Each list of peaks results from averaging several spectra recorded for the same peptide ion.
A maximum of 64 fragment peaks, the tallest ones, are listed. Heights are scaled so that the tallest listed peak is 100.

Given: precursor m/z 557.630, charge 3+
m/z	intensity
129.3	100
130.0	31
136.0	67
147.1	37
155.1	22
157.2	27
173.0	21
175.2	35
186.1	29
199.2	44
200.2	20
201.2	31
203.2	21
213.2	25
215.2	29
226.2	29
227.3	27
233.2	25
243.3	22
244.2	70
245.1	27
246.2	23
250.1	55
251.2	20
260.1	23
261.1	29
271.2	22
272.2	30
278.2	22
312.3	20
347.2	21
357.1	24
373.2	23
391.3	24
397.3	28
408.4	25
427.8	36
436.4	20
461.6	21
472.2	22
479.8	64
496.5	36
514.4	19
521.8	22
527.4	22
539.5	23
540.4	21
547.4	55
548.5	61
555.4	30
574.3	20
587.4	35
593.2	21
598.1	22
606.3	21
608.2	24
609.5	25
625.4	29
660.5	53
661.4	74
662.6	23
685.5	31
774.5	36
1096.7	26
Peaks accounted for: 136.0 [imm(Y)], 147.1 [y1], 199.2 [y3^2], 250.1 [a2], 260.1 [y2 or b2-H2O], 261.1 [b2-NH3], 278.2 [b2], 373.2 [b3-H2O], 391.3 [b3], 397.3 [y3], 427.8 [y11^3], 496.5 [y4], 548.5 [y9^2], 609.5 [y5], 1096.7 [y9]
Ranked matches:
- NYLALEDNEIVHIK, 0.99
Mods: none
Molecular formula: C75H119N19O24
Intensity explained: 27%
Residues whose order the peaks leave open: N1-Y2, A4-L5, E6-E9, H12-I13

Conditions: Biological source: Zea mays. The peptide ions were fragmented by HCD. Low-resolution MS/MS; allow 0.5 m/z on fragment masses.